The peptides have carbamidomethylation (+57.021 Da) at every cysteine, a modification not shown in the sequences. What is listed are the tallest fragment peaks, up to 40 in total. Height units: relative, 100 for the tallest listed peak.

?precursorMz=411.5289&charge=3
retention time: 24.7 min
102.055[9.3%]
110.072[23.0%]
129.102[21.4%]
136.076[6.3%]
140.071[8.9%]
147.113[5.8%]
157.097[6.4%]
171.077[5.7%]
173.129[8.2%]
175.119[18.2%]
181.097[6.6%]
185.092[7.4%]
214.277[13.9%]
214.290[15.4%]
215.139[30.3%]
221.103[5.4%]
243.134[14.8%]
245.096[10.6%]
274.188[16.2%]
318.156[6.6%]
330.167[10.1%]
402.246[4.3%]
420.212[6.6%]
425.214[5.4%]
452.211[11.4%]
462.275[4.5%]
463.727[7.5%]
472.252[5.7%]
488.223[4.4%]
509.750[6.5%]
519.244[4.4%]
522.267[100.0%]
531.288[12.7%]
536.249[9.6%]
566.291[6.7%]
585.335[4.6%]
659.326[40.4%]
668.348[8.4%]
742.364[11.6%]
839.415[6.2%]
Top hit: IESPM(+15.99)HPYSR, probability 99%
Elemental formula: C53H81N15O17S
Calculated mass: 1231.5656 Da
Mass error: -0.6 ppm
Bond coverage: 6 of 9
Peak annotations: 522.267: y4 | 659.326: y5 | 215.139: a2 | 110.072: Imm-H | 175.119: y1 | 243.134: b2 | 742.364: y6-CH4SO | 452.211: y7++ | 245.096: internal PM(+15.99) | 330.167: b3 | 102.055: Imm-E | 185.092: internal SP | 420.212: y7-CH4SO++ | 157.097: internal SP-CO | 136.076: Imm-Y | 839.415: y7-CH4SO | 425.214: y3

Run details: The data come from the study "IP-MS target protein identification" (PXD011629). Recorded for this sample: material: SDS-PAGE gel band of immunoprecipitate; treatment: immunoprecipitation with monoclonal antibody; extract: antibody pull-down, in-gel digest. The digestion used trypsin. MS/MS fragmentation: HCD.